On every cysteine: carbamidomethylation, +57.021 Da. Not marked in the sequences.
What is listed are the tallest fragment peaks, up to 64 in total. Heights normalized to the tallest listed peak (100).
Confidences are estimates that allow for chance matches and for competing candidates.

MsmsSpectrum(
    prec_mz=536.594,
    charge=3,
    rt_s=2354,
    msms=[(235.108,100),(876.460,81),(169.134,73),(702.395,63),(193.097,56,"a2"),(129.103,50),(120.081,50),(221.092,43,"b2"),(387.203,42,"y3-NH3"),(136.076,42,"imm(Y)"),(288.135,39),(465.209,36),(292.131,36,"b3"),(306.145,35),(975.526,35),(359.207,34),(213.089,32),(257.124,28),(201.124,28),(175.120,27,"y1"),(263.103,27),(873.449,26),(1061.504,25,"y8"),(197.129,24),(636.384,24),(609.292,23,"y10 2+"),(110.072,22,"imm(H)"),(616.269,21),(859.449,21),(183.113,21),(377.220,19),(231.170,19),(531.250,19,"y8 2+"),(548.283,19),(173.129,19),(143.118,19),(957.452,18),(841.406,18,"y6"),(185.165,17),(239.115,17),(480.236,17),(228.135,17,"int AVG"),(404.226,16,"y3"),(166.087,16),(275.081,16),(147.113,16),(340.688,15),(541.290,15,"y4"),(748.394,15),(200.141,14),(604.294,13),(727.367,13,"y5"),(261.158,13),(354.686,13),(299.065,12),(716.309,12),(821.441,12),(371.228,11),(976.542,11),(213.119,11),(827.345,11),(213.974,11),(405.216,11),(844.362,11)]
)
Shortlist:
#1 GYAVGVGYNWHTQR | very high, 99%
Formula: C73H102N22O20
Intensity explained: 25%
Bond coverage: 9 of 13
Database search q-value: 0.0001
Protein: Low-density lipoprotein receptor-related protein 2 (lrp2b, A0A8M9Q8X3)
Position in protein: 417-430
Protein's organism: Danio rerio
Observed mass: 1606.760 Da
Order not shown by the fragments: G1-Y2, G5-V6, G7-Y8, T12-Q13

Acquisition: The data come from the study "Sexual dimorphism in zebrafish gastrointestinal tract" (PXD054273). The sample analysed here came from Danio rerio. Sample conditions: material: gastrointestinal tract. The peptides result from digestion with trypsin. Note that the data were acquired on Q Exactive HF with HCD fragmentation.